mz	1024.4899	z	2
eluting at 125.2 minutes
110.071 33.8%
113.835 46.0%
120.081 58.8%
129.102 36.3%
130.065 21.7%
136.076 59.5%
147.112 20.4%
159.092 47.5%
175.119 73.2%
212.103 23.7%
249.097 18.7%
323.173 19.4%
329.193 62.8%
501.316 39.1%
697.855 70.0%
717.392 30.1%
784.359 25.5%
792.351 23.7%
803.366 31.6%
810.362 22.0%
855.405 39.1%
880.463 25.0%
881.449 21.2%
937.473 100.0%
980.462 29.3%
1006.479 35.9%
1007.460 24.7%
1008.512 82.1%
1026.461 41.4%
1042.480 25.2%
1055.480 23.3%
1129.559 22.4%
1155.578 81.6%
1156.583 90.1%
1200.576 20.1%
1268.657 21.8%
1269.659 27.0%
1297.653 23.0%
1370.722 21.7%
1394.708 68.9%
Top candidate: QEMLVQYLQDAYGFSQK
Match confidence: 0.60
Lower-ranked matches: PASRTDRPGIADM[Oxidation]SYHTR via the M+1 peak [0.15]
Fragment annotation, taking the likeliest candidate: 120.081 (F immonium), 129.102 (y(1)-H2O), 136.076 (Y immonium), 147.112 (y(1)), 1026.461 (y(9)-NH3), 1156.583 (y(10))
Likely also present: AEPPQC[Carbamidomethyl]TSLAWSADGQTLFAGYTDNLVR [z=3] - 175.119 (y(1)), 501.316 (y(4)), 717.392 (y(6)), 937.473 (y(8)), 1008.512 (y(9)), 1055.480 (b(10)), 1155.578 (y(10)), 1268.657 (y(11))

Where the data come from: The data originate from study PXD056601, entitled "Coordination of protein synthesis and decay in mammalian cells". The biological material was derived from Mus musculus. Protease for the digest: trypsin. The spectra come from Orbitrap Exploris 480, and fragmentation was by HCD.